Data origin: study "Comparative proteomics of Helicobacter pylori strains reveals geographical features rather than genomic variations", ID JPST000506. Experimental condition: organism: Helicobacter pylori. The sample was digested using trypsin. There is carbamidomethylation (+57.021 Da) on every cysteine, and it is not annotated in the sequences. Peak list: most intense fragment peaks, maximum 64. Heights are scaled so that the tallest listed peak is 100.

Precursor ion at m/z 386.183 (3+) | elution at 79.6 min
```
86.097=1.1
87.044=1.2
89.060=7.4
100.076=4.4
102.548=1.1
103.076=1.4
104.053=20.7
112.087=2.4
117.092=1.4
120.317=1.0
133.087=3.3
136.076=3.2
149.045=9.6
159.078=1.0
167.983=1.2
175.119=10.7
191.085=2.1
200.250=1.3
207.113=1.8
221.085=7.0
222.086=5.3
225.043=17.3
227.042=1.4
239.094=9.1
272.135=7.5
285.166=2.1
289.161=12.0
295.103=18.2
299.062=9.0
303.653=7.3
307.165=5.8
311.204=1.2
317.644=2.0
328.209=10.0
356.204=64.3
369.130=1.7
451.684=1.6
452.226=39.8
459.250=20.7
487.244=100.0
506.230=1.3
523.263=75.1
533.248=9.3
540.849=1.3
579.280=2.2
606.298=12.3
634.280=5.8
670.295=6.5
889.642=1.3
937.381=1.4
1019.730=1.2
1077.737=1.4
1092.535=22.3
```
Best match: RGAAMM(ox)AYNR
Chance of being right: 99%
Modifications: oxidation on M6 | Elemental formula: C46H77N17O14S2 | Calculated mass: 1155.5277 Da | Precursor neutral mass: 1155.527 Da
Explained peaks: {"487.244": "b5", "523.263": "y4", "356.204": "b4", "452.226": "y3", "459.250": "a5", "104.053": "imm. M", "606.298": "y5-CH4SO", "289.161": "y2", "175.119": "y1", "328.209": "a4", "272.135": "y2-NH3", "670.295": "y5", "634.280": "b6", "136.076": "imm. Y", "112.087": "imm. R-NH3", "285.166": "b3", "317.644": "b6(2+)"}